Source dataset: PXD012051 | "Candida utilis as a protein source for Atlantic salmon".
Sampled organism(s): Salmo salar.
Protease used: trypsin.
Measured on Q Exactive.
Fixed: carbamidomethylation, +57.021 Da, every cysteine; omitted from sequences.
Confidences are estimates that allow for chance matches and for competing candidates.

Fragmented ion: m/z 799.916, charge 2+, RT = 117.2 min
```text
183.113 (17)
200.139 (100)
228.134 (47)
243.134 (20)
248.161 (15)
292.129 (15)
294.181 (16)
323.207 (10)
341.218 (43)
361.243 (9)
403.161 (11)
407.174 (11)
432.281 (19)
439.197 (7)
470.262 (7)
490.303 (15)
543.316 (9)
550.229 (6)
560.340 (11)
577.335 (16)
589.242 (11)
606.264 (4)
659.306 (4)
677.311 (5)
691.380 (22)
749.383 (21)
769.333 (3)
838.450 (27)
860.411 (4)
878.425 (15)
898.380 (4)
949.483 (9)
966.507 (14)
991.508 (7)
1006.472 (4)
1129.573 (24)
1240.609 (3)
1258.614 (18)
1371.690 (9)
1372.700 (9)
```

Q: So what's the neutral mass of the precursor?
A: First m/z − 1.00728, then × 2: 1597.817 Da.

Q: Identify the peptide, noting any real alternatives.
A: NLLEYQFMQALTK - confident, 99%

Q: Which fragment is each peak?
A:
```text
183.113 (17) unknown
200.139 (100) a2
228.134 (47) b2
243.134 (20) internal-LE
248.161 (15) y2
292.129 (15) internal-YQ
294.181 (16) unknown
323.207 (10) b3-18
341.218 (43) b3
361.243 (9) y3
403.161 (11) unknown
407.174 (11) internal-QFM
432.281 (19) y4
439.197 (7) internal-YQF
470.262 (7) b4
490.303 (15) unknown
543.316 (9) y5-17
550.229 (6) unknown
560.340 (11) y5
577.335 (16) unknown
589.242 (11) unknown
606.264 (4) unknown
659.306 (4) unknown
677.311 (5) unknown
691.380 (22) y6
749.383 (21) unknown
769.333 (3) unknown
838.450 (27) y7
860.411 (4) unknown
878.425 (15) unknown
898.380 (4) unknown
949.483 (9) y8-17
966.507 (14) y8
991.508 (7) unknown
1006.472 (4) unknown
1129.573 (24) y9
1240.609 (3) y10-18
1258.614 (18) y10
1371.690 (9) y11
1372.700 (9) y11 iso1
```

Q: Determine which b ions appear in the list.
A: b2, b3 and b4.

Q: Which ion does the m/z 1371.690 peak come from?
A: The signal at m/z 1371.690 is annotated y11: the last 11 residues (LEYQFMQALTK), charge 1+.

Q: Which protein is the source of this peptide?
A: Ladderlectin (LOC106574391, A0A1S3MRK8), residues 97 to 109 (other genes whose proteins hold it: 7).